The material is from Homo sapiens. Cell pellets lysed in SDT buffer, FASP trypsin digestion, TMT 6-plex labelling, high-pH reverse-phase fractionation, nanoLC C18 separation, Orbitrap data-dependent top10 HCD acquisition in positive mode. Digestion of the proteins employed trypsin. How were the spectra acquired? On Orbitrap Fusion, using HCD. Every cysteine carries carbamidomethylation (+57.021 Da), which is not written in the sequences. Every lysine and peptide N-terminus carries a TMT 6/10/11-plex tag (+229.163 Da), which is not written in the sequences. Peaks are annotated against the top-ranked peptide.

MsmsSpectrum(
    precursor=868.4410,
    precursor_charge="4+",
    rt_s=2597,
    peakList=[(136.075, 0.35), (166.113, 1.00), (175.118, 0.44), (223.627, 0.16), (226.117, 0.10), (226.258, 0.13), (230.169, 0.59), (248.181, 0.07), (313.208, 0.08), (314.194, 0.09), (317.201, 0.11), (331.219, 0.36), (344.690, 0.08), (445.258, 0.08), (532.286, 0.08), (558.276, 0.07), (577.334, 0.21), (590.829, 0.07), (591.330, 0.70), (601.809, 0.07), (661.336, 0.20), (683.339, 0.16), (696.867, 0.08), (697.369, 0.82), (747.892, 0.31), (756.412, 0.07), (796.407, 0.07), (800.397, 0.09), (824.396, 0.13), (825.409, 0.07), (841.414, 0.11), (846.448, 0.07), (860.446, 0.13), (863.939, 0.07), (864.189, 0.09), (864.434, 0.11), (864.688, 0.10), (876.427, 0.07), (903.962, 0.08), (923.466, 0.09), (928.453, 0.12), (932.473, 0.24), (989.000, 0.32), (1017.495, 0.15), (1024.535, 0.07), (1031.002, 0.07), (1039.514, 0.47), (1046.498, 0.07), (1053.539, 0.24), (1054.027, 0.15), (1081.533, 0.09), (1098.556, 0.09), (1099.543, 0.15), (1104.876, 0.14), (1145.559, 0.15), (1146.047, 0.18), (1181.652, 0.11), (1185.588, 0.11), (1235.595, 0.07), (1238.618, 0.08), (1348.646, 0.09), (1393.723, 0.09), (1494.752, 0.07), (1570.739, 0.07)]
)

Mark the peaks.
| m/z | ion |
|---|---|
| 175.118 | y(1) +R |
| 331.219 | y(2) +R |
| 166.113 | y(2)(2+) |
| 223.627 | y(3)(2+) +D |
| 344.690 | y(5)(2+) +LE |
| 601.809 | y(10)(2+) |
| 683.339 | y(11)(2+) +Y |
| 876.427 | y(15)(2+) |
| 1039.514 | y(18)(2+) +TPQ |
| 1145.559 | y(20)(2+) +PD |
| 317.201 | b(1) +S |
| 445.258 | b(2) +Q |
| 532.286 | b(3) +S |
| 661.336 | b(4) +E |
| 824.396 | b(5) +Y |
| 1181.652 | b(6) +K |
| 591.330 | b(6)(2+) |
| 1393.723 | b(8) +PD |
| 697.369 | b(8)(2+) |
| 747.892 | b(9)(2+) +T |
| 860.446 | b(11)(2+) +PQ |
| 903.962 | b(12)(2+) +S |
| 932.473 | b(13)(2+) +G |
| 1053.539 | b(15)(2+) +LE |
| 1099.543 | b(25)(3+) |
| 313.208 | y(2)-H2O |
| 314.194 | y(2)-NH3 |
| 928.453 | y(7)-NH3 |
| 1098.556 | y(9)-NH3 |
| 1185.588 | y(10)-NH3 |
| 1348.646 | y(11)-NH3 |
| 1031.002 | y(18)-NH3(2+) |
| 923.466 | b(13)-H2O(2+) |
| 863.939 | precursor-H2O(4+) |
| 864.189 | precursor-NH3(4+) |
| 226.117 | int(PQ) |
| 136.075 | Y immonium |
| 230.169 | tag ion |
| 864.434 | precursor-NH3(4+)+i |
| 864.688 | precursor-NH3(4+)+2i |

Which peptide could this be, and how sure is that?
1. SQSEYKPDTPQSGLEYSGIQELEDRR [99%]

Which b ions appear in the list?
b1, b2, b3, b4, b5, b6, b8, b9, b11, b12, b13, b15 and b25.